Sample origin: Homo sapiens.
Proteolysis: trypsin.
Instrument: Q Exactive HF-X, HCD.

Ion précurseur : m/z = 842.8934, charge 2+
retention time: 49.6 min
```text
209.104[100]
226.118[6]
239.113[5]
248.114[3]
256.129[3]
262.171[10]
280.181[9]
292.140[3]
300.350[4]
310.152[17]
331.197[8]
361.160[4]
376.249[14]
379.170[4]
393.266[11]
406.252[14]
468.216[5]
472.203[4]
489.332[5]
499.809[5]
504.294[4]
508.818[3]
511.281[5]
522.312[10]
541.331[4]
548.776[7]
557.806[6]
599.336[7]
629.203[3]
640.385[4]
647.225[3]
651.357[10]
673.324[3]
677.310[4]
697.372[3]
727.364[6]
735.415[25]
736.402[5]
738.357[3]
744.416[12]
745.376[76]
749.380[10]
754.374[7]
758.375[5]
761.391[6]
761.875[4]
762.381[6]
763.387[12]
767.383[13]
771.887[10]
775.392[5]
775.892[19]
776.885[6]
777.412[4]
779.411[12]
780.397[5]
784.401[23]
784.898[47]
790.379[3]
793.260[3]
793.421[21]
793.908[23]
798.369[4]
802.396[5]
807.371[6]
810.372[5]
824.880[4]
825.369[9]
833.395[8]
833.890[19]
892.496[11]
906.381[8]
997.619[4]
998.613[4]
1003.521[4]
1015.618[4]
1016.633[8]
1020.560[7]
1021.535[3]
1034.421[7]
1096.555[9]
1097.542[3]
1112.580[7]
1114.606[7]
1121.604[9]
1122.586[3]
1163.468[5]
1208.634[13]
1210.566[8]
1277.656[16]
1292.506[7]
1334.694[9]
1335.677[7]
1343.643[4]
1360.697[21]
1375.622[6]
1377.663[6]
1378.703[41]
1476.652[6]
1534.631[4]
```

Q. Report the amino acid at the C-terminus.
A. The residue is lysine (K).

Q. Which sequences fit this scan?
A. AHTS[Phospho]STQLQEELEK[Label:2H(4)] 0.98

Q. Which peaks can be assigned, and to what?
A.
209.104	b2
1378.703	y12-H3PO4
793.908	precursor-H3PO4^2
833.890	precursor-H2O^2
310.152	b3
1277.656	y11-H3PO4
1208.634	y10
779.411	y6
892.496	y7
393.266	y3
262.171	y2-H2O
522.312	y4
651.357	y5
280.181	y2
1121.604	y9
906.381	b8
1292.506	b11
1020.560	y8
1034.421	b9
1476.652	y12
762.381	y6-NH3
807.371	y13^2
1375.622	y11
761.391	y6-H2O
239.113	internal-HT
758.375	y13-H3PO4^2
1163.468	b10
504.294	y4-H2O
1003.521	y8-NH3
798.369	y13-H2O^2
1534.631	b13
379.170	b4-H3PO4
647.225	b6-H2O
292.140	b3-H2O

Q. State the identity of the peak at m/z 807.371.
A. For m/z 807.371, the assignment is y13^2: the last 13 residues (HTSSTQLQEELEK), charge 2+.

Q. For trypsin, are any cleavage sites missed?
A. The peptide contains none.